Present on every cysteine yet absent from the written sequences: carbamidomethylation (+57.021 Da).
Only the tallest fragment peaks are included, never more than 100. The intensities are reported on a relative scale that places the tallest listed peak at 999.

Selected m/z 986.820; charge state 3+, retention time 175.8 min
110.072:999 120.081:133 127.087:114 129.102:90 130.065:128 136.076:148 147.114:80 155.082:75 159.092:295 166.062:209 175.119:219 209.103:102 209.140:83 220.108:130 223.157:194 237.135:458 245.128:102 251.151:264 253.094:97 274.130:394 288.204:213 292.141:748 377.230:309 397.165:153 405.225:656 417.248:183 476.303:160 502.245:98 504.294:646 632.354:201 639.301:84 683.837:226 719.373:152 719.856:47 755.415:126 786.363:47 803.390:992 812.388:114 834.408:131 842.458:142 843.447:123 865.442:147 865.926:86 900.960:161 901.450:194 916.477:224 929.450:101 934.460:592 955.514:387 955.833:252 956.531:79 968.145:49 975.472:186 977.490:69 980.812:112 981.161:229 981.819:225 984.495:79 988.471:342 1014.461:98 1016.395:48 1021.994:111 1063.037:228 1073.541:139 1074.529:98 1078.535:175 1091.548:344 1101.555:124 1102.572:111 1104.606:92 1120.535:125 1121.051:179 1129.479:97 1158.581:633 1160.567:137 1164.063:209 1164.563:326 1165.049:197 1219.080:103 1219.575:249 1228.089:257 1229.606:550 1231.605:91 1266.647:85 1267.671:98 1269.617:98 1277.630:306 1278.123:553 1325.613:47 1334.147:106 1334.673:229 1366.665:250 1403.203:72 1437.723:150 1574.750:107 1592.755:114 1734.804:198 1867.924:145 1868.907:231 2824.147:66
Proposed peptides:
* GPHLVQSDGTVPFWAHAGNAIPSSDQ[Deamidated]IR | 0.99
Mods: deamidation on Q26; Chemical formula: C131H196N38O41; Calculated mass: 2957.4420 Da; Intensity explained: 72%; Cleavages seen: 19 of 27; Taxon: Homo sapiens; Precursor neutral mass: 2957.438 Da; Order not shown by the fragments: G1-P2, G9-V11, P12-F13, N19-A20, P22-D25
Fragment annotation:
ion	m/z
imm(H)	110.072
imm(F)	120.081
a_2	127.087
b_2	155.082
imm(W)	159.092
y_1	175.119
int(AH)	209.103
int(HL-CO)	223.157
int(PF)	245.128
int(HL)	251.151
b_3-H2O	274.130
y_2	288.204
b_3	292.141
a_4	377.230
b_4	405.225
y_3	417.248
a_5	476.303
int(PFWA)	502.245
b_5	504.294
b_6	632.354
int(PFWAH)	639.301
y_13++	683.837
b_7	719.373
y_7-NH3	786.363
y_7	803.390
y_15++	812.388
b_8	834.408
b_16++	865.442
b_17++	900.960
y_8	916.477
b_18++	929.450
y_17++	934.460
b_10-NH3	975.472
b_19-H2O++	977.490
precursor-H2O+++	980.812
precursor-NH3+++	981.161
b_20++	1021.994
y_20++	1063.037
b_11-H2O	1073.541
b_11-NH3	1074.529
b_21++	1078.535
b_11	1091.548
y_10	1101.555
y_21++	1120.535
y_11	1158.581
y_22++	1164.063
y_22++ isotope	1164.563
y_23-H2O++	1219.080
y_23-NH3++	1219.575
y_23++	1228.089
y_12	1229.606
y_24++	1277.630
y_24++ isotope	1278.123
y_25++	1334.147
y_13	1366.665
y_14	1437.723
b_15-H2O	1574.750
b_15	1592.755
y_17	1867.924

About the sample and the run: The sample originates from Homo sapiens. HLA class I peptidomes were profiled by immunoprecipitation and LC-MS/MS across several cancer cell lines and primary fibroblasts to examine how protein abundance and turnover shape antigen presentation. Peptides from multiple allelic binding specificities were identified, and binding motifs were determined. Experimental condition: material: cells; extract: HLA class I bound peptides (immunoprecipitation); fraction: SCX fraction 3. Fragmentation = HCD.